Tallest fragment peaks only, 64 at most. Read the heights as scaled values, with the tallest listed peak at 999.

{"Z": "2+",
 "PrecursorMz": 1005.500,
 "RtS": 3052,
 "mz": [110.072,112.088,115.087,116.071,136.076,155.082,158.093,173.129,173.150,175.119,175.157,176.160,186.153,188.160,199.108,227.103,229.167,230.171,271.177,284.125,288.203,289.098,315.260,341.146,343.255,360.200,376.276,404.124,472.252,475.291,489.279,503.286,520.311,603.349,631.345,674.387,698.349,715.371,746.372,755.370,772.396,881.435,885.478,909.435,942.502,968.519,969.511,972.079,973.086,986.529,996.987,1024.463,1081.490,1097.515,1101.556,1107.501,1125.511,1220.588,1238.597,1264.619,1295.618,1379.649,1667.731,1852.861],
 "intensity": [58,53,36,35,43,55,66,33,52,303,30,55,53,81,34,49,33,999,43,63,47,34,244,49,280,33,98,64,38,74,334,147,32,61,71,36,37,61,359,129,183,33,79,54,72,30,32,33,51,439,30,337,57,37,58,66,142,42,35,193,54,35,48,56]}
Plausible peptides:
1. (+229.16)-LC(+57.02)QDYDTIGPEGGSLR, confident
Modifications: a TMT 6/10/11-plex tag on the N-terminus and carbamidomethylation on C2 | Elemental formula: C82[13C]4H137N22[15N]O30S | Calculated monoisotopic mass: 2008.9727 Da | Matched intensity: 85% | Bonds covered: 12 of 15 | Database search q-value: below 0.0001 | Organism: Mus musculus | Precursor neutral mass: 2008.985 Da
Interpreted peaks: 175.119 (y1+), 288.203 (y2+), 489.279 (y5+), 715.371 (y7+), 772.396 (y8+), 885.478 (y9+), 986.529 (y10+), 1101.556 (y11+), 1264.619 (y12+), 1379.649 (y13+), 1667.731 (y15+), 343.255 (b1+), 503.286 (b2+), 631.345 (b3+), 746.372 (b4+), 909.435 (b5+), 1024.463 (b6+), 1125.511 (b7+), 1238.597 (b8+), 1295.618 (b9+), 158.093 (y1-NH3+), 271.177 (y2-NH3+), 472.252 (y5-NH3+), 698.349 (y7-NH3+), 755.370 (y8-NH3+), 968.519 (y10-H2O+), 1107.501 (b7-H2O+), 1220.588 (b8-H2O+), 315.260 (a1+), 475.291 (a2+), 603.349 (a3+), 881.435 (a5+), 1097.515 (a7+), 996.987 (prec-NH3++), 155.082 (internal GP), 199.108 (internal PE-CO), 227.103 (internal PE), 284.125 (internal GPE), 289.098 (internal C(+57.02)Q), 341.146 (internal GPEG), 404.124 (internal C(+57.02)QD), 112.088 (imm(R-NH3)), 136.076 (imm(Y)), 230.171 (intact tag)

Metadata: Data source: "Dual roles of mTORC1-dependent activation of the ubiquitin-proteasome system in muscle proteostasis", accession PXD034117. Species sampled: Mus musculus. Experimental condition: material: skeletal muscle. The digestion used trypsin. The instrument used was Q Exactive HF.